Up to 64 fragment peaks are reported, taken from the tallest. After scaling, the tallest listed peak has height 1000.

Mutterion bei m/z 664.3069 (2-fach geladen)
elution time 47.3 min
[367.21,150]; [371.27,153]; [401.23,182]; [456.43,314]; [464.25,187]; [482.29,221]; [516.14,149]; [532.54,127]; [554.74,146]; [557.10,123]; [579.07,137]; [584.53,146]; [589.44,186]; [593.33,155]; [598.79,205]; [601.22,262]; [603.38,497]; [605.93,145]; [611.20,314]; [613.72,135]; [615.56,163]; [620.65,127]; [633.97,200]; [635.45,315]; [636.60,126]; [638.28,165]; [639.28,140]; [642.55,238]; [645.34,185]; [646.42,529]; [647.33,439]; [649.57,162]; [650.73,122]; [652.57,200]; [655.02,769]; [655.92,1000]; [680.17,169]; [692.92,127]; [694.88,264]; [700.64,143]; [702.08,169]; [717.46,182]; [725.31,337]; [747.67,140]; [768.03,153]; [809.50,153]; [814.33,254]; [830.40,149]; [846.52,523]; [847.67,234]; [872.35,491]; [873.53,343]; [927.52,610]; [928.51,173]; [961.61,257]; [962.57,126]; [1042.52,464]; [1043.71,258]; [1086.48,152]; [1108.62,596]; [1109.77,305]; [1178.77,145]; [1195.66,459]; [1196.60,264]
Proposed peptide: LKDVFNEDFSN, probability 99%
Formula: C59H86N14O21; Calculated mass: 1326.6092 Da; Matched intensity: 42%; Protein: Sentrin-specific protease 5 (SENP5, Q96HI0); Taxon: Homo sapiens; Order taken from the database: L1-K2, D3-V4
Annotated peaks:
- 367.21: y3
- 482.29: y4
- 611.20: y5
- 725.31: y6
- 872.35: y7
- 1086.48: y9
- 456.43: b4
- 603.38: b5
- 717.46: b6
- 846.52: b7
- 961.61: b8
- 1108.62: b9
- 1195.66: b10
- 464.25: y4-H2O
- 593.33: y5-H2O
- 655.02: precursor-H2O(2+)
- 847.67: b7 M+1
- 873.53: y7 M+1
- 962.57: b8 M+1
- 1109.77: b9 M+1
- 1196.60: b10 M+1

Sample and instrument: Origin (species): Homo sapiens. The enzyme used for digestion was trypsin. The instrument was LTQ Orbitrap Velos, and the fragmentation method was CID. Fragments were measured at unit resolution, so match them within 0.5 m/z.